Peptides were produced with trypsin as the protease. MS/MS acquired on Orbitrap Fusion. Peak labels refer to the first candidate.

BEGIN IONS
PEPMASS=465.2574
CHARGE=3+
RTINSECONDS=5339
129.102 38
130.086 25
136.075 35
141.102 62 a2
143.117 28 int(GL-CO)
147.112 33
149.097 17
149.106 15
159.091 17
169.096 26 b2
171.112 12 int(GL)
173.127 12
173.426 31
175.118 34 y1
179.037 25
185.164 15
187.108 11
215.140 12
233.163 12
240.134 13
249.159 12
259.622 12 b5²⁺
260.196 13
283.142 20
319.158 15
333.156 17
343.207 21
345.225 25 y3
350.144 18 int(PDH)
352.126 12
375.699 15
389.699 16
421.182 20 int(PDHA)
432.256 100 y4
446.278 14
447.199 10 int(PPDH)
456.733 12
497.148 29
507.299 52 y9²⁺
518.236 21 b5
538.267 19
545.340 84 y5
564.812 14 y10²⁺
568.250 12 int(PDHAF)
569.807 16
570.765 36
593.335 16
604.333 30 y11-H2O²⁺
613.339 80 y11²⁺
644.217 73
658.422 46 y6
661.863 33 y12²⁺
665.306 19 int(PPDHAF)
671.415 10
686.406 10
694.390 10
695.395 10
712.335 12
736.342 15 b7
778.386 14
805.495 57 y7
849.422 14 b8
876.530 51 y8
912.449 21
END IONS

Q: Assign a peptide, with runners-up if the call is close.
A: APPDHAFIISGLR - 0.99